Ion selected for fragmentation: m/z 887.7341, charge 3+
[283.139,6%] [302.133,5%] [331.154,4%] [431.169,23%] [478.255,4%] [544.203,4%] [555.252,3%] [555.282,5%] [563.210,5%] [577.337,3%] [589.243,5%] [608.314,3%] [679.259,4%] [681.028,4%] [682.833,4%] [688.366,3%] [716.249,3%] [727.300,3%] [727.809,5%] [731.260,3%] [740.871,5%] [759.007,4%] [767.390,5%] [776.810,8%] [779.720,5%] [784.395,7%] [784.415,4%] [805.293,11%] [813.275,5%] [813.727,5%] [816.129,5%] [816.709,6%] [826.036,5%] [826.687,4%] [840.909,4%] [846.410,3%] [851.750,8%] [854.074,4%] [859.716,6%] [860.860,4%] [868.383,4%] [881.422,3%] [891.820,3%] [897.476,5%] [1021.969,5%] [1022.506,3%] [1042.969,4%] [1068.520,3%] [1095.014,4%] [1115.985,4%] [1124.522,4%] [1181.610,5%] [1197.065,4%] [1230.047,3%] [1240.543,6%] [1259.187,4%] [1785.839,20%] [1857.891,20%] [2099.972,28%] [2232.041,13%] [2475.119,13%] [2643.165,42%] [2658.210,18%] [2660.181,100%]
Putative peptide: SVDEMGDAATFHGYAPDLGYEFLR
Estimated probability: 90%
Alternatives: none in contention
Precursor error: -1.8 ppm
Backbone bonds with an ion: 10 of 23
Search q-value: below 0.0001
Neutral mass: 2660.180 Da
Stretches of unproven order: S1-V2, D7-A8, T10-A15, P16-D17, G19-R24
Fragment annotation: 302.13 is b3 | 431.17 is b4 | 544.20 is b5-H2O | 555.28 is y9++ | 716.25 is b7-H2O | 776.81 is b15++ | 784.40 is y6 | 805.29 is b8 | 897.48 is y7 | 1021.97 is y18++ | 1115.99 is y20++ | 1785.84 is y15 | 2099.97 is y19 | 2475.12 is y22

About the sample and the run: The digestion used trypsin.